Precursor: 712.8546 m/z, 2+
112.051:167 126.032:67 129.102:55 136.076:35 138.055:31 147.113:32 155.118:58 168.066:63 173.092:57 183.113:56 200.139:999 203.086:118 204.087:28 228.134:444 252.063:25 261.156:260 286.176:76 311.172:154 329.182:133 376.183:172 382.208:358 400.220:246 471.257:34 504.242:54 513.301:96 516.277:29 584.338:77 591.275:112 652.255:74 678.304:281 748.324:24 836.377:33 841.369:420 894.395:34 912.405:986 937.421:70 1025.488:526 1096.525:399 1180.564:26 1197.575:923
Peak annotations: 200.14 (a2), 912.41 (y8), 1197.58 (y11), 1025.49 (y9), 228.13 (b2), 841.37 (y7), 1096.53 (y10), 382.21 (b4-H2O), 678.30 (y6), 261.16 (y2), 400.22 (b4), 376.18 (y3), 311.17 (b3-H2O), 329.18 (b3), 591.28 (y5), 513.30 (b5), 584.34 (b6), 286.18 (internal ITA), 173.09 (internal TA), 129.10 (y1-H2O), 504.24 (y4), 136.08 (imm(Y)), 894.40 (y8-H2O), 147.11 (y1)
Peptide: NITAIAYSSQN(deam)NK, 0.95
Modified residues: deamidation on N11
Precursor error: +0.2 ppm
Backbone bonds with an ion: 11 of 12
Residues the ladder does not order: N1-I2

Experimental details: The material is from Exaiptasia diaphana. The sample: material: whole anemones; extract: TiO2 phosphopeptide enrichment after high pH fractionation. Cleaved with trypsin. Charge deconvolution was applied to those fragments whose charge was readable.